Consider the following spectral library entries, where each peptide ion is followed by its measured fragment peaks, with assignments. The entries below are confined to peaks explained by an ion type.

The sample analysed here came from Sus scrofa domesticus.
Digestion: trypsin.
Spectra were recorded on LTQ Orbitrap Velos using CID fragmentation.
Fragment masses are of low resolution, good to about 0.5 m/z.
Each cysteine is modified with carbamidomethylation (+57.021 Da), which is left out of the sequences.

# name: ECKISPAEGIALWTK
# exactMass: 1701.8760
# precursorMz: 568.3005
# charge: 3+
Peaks
248.1 : 8% = y2, 384.9 : 16% = b7-H2O²⁺, 434.4 : 19% = y3, 435.4 : 6% = y3 M+1, 449.3 : 10% = b8-H2O²⁺,
486.7 : 12% = b9²⁺ or y9-NH3²⁺, 513.2 : 13% = b4-H2O, 534.3 : 28% = b10-H2O²⁺ or y10-H2O²⁺, 543.5 : 10% = b10²⁺ or y10²⁺, 600.4 : 13% = y5-H2O or b5-H2O,
618.4 : 100% = y5 or b5, 707.7 : 11% = y13²⁺, 731.7 : 10% = y6, 732.6 : 6% = y6 M+1, 768.5 : 11% = b7-H2O,
769.6 : 7% = b7-H2O M+1, 786.4 : 4% = b7, 788.5 : 28% = y7, 789.6 : 15% = y7 M+1, 917.7 : 7% = y8,
954.5 : 22% = b9-H2O, 972.6 : 7% = b9
$$$$
Probability: 99%

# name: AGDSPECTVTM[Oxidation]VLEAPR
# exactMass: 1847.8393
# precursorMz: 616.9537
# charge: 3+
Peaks
272.2 : 5% = y2, 331.3 : 9% = b4, 343.3 : 25% = y3, 454.3 : 6% = y4-H2O, 467.0 : 14% = y8²⁺,
472.3 : 100% = y4, 473.3 : 15% = y4 M+1, 557.3 : 16% = b6, 558.2 : 2% = b6 M+1, 566.6 : 10% = y10²⁺,
574.3 : 46% = b11-H2O²⁺, 583.4 : 13% = b11²⁺, 585.3 : 42% = y5, 586.4 : 12% = y5 M+1, 633.0 : 30% = b12²⁺,
684.5 : 9% = y6, 689.6 : 31% = b13²⁺, 717.2 : 6% = b7, 753.9 : 19% = b14²⁺, 760.1 : 13% = y13²⁺,
831.4 : 3% = y7, 832.5 : 2% = y7 M+1, 917.5 : 12% = b9, 918.5 : 4% = b9 M+1, 1165.5 : 18% = b11,
1166.5 : 9% = b11 M+1, 1264.7 : 10% = b12, 1265.5 : 9% = b12 M+1
$$$$
Probability: 99%

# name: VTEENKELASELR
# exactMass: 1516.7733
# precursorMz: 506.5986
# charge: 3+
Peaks
173.1 : 4% = a2, 175.1 : 5% = y1, 201.1 : 8% = b2, 288.2 : 20% = y2, 415.6 : 11% = b7²⁺,
417.3 : 10% = y3, 418.3 : 4% = y3 M+1, 472.3 : 19% = b8²⁺, 530.4 : 11% = y9²⁺, 575.3 : 37% = y5,
576.4 : 8% = y5 M+1, 594.9 : 17% = y10²⁺, 650.5 : 37% = y11-H2O²⁺, 659.6 : 100% = y11²⁺, 688.5 : 5% = y6,
701.3 : 10% = b6, 710.1 : 46% = y12²⁺, 830.4 : 9% = b7
$$$$
Probability: 99%

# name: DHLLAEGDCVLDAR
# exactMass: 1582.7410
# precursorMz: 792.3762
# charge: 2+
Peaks
235.2 : 11% = b2-H2O, 246.1 : 26% = y2, 253.1 : 49% = b2, 348.2 : 22% = b3-H2O, 361.2 : 6% = y3,
366.2 : 88% = b3, 367.1 : 14% = b3 M+1, 451.3 : 3% = a4, 461.4 : 5% = b4-H2O, 474.2 : 7% = y4,
479.2 : 25% = b4, 480.2 : 8% = b4 M+1, 532.3 : 4% = b5-H2O, 550.2 : 36% = b5, 551.2 : 8% = b5 M+1,
573.4 : 4% = y5, 651.3 : 4% = a6, 661.3 : 5% = b6-H2O, 679.4 : 36% = b6, 680.4 : 15% = b6 M+1,
733.4 : 28% = y6, 848.5 : 9% = y7, 849.5 : 4% = y7 M+1, 851.4 : 12% = b8, 852.4 : 3% = b8 M+1,
905.4 : 85% = y8, 906.5 : 36% = y8 M+1, 1016.5 : 8% = y9-H2O, 1034.5 : 66% = y9, 1035.5 : 30% = y9 M+1,
1105.5 : 100% = y10, 1106.6 : 43% = y10 M+1, 1110.5 : 6% = b10, 1218.6 : 50% = y11, 1219.6 : 35% = y11 M+1,
1223.5 : 4% = b11, 1331.7 : 24% = y12, 1332.6 : 20% = y12 M+1, 1338.7 : 21% = b12, 1339.7 : 7% = b12 M+1
$$$$
Probability: 99%

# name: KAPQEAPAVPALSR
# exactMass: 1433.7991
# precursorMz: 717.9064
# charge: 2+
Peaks
543.4 : 32% = y5, 544.3 : 9% = y5 M+1, 554.4 : 3% = b5, 607.4 : 2% = b6-H2O, 608.4 : 4% = b6-NH3,
618.6 : 80% = y12²⁺, 625.4 : 7% = b6, 626.5 : 2% = b6 M+1, 642.6 : 4% = y6, 643.5 : 1% = y6 M+1,
653.9 : 10% = y13²⁺, 810.6 : 100% = y8, 811.6 : 36% = y8 M+1, 881.6 : 34% = y9, 882.6 : 14% = y9 M+1,
892.5 : 8% = b9, 893.5 : 2% = b9 M+1, 1010.7 : 29% = y10, 1011.6 : 11% = y10 M+1, 1138.8 : 3% = y11,
1235.8 : 4% = y12
$$$$
Probability: 99%